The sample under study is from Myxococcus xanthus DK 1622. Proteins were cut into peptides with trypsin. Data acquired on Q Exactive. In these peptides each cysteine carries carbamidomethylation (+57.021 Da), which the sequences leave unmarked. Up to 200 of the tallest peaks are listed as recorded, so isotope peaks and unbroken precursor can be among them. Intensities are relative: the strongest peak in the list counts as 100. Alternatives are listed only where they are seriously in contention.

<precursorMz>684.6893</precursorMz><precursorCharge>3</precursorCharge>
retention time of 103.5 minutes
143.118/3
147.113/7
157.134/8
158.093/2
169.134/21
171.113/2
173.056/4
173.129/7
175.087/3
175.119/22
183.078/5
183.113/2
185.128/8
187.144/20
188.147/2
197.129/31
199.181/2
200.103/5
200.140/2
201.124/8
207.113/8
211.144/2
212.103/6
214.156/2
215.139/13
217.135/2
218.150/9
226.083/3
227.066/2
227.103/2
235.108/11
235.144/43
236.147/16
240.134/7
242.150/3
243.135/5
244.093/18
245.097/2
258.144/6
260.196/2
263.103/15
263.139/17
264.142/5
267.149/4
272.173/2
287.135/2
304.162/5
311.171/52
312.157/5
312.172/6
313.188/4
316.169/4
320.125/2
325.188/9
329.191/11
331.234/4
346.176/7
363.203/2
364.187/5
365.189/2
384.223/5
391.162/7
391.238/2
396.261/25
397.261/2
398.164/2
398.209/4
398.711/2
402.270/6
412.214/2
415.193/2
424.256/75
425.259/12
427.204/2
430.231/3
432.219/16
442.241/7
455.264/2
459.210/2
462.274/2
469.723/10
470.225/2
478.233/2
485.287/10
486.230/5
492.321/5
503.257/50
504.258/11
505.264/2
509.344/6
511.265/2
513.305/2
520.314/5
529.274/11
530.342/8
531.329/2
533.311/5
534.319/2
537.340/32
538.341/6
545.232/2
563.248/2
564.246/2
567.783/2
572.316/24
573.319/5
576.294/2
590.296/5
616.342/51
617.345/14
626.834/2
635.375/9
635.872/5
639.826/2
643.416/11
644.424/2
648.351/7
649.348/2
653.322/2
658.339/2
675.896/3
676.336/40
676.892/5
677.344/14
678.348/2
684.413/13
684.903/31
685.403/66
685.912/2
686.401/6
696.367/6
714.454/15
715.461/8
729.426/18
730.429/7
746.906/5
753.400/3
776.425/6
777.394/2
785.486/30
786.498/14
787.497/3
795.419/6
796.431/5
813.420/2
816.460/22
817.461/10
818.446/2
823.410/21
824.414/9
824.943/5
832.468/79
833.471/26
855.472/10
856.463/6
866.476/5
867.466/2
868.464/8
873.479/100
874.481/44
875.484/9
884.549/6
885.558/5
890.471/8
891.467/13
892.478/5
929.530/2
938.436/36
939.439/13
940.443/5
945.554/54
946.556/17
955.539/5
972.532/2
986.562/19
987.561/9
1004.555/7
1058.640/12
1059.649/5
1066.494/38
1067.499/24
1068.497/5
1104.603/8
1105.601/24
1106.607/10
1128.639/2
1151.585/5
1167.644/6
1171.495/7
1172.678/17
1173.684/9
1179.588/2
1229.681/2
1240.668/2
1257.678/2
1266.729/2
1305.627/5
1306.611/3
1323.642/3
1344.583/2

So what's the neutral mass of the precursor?
2051.046 Da, obtained as 3 × (m/z − 1.00728).

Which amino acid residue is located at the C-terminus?
R (arginine).

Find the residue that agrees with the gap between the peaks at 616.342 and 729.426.
Gap: 113.084 | Match: leucine or isoleucine (L/I) | Residue mass: 113.084

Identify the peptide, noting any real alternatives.
ARDVSFFDQLGSLLAQER
Confidence: 0.99

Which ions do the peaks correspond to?
175.12 y1; 304.16 y2; 432.22 y3; 503.26 y4; 616.34 y5; 729.43 y6; 816.46 y7; 873.48 y8; 986.56 y9; 442.24 b4; 529.27 b5; 676.34 b6; 823.41 b7; 938.44 b8; 469.72 b8^2+; 1066.49 b9; 1179.59 b10; 590.30 b10^2+; 1323.64 b12; 158.09 y1-17; 287.14 y2-17; 415.19 y3-17; 486.23 y4-17; 855.47 y8-18; 511.27 b5-18; 1305.63 b12-18; 1306.61 b12-17; 648.35 a6; 795.42 a7; 1151.59 a10; 240.13 internal LGS-18; 258.14 internal LGS; 313.19 internal LAQ; 391.16 internal FDQ; 470.23 b8^2+ isotope; 504.26 y4 isotope; 505.26 y4 2nd isotope; 617.35 y5 isotope; 649.35 a6 isotope; 677.34 b6 isotope; 678.35 b6 2nd isotope; 730.43 y6 isotope; 817.46 y7 isotope; 824.41 b7 isotope; 874.48 y8 isotope; 875.48 y8 2nd isotope; 939.44 b8 isotope; 940.44 b8 2nd isotope; 987.56 y9 isotope; 1067.50 b9 isotope; 1068.50 b9 2nd isotope
Likely interfering peptide: YVTLDEIAAMIK (2+), giving 147.11 y1; 260.20 y2; 263.14 b2; 364.19 b3; 391.24 y3; 462.27 y4; 533.31 y5; 890.47 y8; 1104.60 y10